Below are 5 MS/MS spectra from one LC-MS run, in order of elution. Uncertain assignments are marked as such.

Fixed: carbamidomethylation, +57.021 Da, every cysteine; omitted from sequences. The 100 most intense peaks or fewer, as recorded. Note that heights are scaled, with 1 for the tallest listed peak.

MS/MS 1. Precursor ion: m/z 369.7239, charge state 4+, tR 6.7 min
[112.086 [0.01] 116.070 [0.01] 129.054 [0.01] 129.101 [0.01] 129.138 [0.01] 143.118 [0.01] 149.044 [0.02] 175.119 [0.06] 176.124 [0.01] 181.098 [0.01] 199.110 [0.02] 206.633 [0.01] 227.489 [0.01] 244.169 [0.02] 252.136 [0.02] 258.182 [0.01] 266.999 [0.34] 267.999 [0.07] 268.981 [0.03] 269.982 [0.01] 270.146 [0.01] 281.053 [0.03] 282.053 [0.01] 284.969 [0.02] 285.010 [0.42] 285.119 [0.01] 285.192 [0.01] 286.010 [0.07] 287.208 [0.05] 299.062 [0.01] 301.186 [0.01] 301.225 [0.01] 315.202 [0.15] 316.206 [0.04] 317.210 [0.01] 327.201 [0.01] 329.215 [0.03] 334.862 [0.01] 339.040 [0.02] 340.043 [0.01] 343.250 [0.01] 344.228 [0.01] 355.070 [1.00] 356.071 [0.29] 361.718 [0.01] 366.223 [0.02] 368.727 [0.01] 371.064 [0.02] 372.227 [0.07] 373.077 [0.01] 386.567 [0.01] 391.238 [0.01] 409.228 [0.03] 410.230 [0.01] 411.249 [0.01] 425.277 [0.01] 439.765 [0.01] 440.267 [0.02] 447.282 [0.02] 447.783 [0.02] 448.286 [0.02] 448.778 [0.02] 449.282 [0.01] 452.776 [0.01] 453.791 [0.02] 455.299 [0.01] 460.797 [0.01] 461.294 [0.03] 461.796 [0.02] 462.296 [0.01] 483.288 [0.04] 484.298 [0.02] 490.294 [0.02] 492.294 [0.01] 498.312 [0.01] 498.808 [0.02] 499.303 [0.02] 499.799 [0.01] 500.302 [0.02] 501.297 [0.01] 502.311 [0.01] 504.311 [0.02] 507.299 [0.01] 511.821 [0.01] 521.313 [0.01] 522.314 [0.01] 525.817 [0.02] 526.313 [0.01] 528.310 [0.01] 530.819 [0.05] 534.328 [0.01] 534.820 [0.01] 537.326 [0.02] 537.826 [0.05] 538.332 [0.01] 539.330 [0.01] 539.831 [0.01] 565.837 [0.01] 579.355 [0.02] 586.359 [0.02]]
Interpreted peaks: 175.119 y1, 409.228 y3, 537.326 y4, 439.765 y8++, 490.294 y9++, 327.201 y9+++, 525.817 y10++, 258.182 b2, 329.215 b3, 534.328 b11++, 301.225 a3, 112.086 imm. R-NH3, 176.124 y1 isotope, 410.230 y3 isotope, 538.332 y4 isotope
Candidates:
1) K(me3)SAPATGGVKKPHR | 40%

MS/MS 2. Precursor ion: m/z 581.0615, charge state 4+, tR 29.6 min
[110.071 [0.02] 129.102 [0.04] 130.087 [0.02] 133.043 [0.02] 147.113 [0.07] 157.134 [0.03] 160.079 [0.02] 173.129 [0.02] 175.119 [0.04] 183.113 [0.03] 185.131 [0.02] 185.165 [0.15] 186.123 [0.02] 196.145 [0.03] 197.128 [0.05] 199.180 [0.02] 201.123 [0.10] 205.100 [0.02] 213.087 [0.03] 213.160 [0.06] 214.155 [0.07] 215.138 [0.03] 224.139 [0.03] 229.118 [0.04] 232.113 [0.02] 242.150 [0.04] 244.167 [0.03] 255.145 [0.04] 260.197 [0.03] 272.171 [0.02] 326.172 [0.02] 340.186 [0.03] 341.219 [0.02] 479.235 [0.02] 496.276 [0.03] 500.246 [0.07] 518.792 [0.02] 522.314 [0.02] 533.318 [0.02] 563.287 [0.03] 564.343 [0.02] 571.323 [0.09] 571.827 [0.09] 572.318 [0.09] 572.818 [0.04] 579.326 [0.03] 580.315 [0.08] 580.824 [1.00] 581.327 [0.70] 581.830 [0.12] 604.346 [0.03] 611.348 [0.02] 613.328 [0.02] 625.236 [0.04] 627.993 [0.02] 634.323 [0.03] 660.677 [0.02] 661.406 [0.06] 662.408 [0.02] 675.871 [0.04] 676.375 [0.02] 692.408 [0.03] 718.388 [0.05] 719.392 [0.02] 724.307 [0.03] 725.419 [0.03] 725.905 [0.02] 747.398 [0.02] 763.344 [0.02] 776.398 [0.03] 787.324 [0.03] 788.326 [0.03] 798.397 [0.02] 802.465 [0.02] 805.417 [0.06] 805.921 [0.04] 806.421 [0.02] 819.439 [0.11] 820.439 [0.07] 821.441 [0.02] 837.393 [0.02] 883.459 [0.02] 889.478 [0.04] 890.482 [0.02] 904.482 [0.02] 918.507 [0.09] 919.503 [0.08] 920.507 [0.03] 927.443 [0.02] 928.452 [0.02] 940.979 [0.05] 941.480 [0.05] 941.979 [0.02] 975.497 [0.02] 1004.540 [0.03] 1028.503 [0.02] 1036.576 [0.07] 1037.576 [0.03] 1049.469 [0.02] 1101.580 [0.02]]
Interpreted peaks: 147.113 y1, 260.197 y2, 802.465 y8, 1036.576 y10, 518.792 y10++, 611.348 y12++, 675.871 y13++, 805.417 y15++, 883.459 y17++, 940.979 y18++, 660.677 y19+++, 213.160 b2, 613.328 b6, 129.102 y1-H2O, 130.087 y1-NH3, 201.123 y4-NH3++, 634.323 b12-H2O++, 185.165 a2, 110.071 imm. H, 133.043 imm. C(cam), 676.375 y13++ isotope, 805.921 y15++ isotope, 806.421 y15++ 2nd isotope, 941.480 y18++ isotope, 941.979 y18++ 2nd isotope, 1037.576 y10 isotope
Candidates:
1) IVEVN(deam)GVCVEGKPHGEVVSAIK | 95%

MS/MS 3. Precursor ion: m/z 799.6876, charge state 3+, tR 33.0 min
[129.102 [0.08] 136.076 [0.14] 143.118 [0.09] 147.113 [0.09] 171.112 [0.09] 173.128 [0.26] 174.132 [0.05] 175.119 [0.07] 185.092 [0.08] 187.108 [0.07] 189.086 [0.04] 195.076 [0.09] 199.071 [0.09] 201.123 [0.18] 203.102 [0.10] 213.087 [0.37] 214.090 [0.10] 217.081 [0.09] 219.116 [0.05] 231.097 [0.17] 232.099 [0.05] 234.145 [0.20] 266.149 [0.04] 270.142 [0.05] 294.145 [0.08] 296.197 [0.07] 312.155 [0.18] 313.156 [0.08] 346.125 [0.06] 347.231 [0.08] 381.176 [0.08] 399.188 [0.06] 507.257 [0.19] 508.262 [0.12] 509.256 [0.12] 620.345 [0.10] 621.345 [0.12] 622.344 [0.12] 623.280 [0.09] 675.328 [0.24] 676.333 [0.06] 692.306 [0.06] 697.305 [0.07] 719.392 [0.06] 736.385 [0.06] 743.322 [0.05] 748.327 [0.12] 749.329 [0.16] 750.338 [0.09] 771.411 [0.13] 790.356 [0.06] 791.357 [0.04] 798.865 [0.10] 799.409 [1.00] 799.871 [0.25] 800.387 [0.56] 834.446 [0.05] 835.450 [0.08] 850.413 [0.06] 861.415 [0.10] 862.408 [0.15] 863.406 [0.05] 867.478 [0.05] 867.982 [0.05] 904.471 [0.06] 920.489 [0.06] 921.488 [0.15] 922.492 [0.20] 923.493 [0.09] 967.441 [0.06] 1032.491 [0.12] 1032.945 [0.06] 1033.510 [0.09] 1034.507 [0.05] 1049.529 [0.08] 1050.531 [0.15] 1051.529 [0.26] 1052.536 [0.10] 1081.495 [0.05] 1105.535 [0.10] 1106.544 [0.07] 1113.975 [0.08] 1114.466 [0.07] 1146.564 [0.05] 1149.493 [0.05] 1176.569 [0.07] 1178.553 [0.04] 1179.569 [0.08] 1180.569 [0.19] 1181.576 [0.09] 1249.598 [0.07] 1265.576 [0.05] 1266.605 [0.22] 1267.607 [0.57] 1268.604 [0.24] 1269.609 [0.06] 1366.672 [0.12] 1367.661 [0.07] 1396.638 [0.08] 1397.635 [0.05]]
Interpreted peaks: 147.113 y1, 234.145 y2, 675.328 y7, 790.356 y8, 1113.975 y20++, 1149.493 y21++, 171.112 b2, 129.102 y1-H2O, 143.118 a2, 136.076 imm. Y, 676.333 y7 isotope, 791.357 y8 isotope
Candidates:
1) VAYGDDGVTWTEYKDPGASESK with a sodium ion in place of a proton (+21.982 Da); the site is not settled | 40%

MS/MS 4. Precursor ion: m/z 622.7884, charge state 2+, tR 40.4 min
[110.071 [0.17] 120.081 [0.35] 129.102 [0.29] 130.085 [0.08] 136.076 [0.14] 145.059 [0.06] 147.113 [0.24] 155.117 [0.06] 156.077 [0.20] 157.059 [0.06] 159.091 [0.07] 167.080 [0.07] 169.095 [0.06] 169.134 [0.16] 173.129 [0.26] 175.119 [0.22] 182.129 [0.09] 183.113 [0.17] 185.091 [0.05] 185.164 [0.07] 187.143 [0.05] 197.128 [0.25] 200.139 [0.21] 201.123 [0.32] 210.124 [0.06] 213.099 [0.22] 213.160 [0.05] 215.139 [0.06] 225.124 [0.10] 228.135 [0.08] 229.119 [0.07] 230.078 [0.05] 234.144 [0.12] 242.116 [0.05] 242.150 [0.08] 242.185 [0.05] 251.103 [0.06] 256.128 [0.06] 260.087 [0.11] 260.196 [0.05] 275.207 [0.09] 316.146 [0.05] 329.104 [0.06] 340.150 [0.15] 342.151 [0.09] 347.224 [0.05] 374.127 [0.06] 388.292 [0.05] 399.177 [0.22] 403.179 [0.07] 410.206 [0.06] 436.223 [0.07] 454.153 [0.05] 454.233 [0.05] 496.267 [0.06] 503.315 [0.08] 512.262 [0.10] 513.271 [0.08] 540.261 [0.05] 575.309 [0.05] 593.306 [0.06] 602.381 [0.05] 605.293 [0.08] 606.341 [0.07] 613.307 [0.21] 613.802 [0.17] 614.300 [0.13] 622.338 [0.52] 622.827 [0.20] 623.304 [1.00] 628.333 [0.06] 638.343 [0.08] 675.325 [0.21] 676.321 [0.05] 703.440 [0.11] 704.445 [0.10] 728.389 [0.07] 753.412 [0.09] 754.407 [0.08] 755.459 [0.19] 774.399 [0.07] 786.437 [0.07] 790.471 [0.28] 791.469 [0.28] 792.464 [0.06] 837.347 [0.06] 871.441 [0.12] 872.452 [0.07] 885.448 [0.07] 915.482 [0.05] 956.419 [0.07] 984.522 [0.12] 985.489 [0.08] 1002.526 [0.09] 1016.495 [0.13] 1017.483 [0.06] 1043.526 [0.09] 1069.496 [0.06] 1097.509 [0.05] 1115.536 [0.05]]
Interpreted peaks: 156.077 y1, 213.099 y2, 399.177 y3, 512.262 y4, 675.325 y5, 774.399 y6, 871.441 y7, 436.223 y7++, 985.489 y8, 145.059 b2, 260.087 b3, 374.127 b4, 454.153 b5-NH3, 110.071 imm. H, 136.076 imm. Y, 159.091 imm. W, 872.452 y7 isotope
Candidates:
1) SGDNPVYIWGH | 99%

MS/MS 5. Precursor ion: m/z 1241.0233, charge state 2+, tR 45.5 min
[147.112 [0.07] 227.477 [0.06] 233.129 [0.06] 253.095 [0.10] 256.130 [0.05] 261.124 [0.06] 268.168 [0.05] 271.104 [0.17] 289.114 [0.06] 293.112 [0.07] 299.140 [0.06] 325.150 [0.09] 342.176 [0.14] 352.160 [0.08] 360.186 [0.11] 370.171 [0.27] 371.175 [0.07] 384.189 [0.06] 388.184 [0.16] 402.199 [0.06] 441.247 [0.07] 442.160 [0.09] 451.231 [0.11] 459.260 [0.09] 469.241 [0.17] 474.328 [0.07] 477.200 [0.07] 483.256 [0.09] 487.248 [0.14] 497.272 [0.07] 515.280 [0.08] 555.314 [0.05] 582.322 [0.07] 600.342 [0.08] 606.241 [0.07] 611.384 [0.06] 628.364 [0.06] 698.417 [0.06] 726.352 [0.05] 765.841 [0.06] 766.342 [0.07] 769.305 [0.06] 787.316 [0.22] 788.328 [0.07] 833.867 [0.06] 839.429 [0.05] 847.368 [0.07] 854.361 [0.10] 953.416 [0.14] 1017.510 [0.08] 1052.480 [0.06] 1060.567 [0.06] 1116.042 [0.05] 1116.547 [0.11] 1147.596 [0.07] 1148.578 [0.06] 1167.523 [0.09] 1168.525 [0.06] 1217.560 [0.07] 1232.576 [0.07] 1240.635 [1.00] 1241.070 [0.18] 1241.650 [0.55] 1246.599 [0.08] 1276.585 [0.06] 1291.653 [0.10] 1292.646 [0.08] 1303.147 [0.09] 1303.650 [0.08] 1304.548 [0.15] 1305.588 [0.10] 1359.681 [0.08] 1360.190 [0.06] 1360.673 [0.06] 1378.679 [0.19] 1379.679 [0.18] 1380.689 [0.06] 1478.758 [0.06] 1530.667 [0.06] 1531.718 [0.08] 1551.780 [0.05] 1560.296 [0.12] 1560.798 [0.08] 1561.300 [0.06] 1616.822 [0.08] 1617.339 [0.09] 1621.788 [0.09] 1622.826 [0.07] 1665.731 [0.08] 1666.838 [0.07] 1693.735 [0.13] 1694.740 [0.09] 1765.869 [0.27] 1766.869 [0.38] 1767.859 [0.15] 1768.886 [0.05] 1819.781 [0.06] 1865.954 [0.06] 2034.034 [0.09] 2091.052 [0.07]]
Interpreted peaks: 787.316 y6, 442.160 b3, 854.361 b6, 953.416 b7, 1052.480 b8, 1167.523 b9, 1304.548 b10, 1530.667 b12, 765.841 b12++, 1693.735 b13, 847.368 b13++, 293.112 y2-H2O, 769.305 y6-H2O, 299.140 a2, 1665.731 a13, 766.342 b12++ isotope, 1168.525 b9 isotope, 1694.740 b13 isotope
Candidates:
1) YYDFQHVVDHPEYPYSEEY selected as M+1 | 80%

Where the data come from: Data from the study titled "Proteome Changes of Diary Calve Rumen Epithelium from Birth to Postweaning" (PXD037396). The sample originates from Bos taurus. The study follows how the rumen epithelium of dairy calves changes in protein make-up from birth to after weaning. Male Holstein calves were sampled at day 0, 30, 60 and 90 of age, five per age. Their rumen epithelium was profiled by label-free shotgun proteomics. Sample details: strain: Holstein; material: rumen epithelium. The proteins had been digested by trypsin. Instrument: Q Exactive HF, HCD.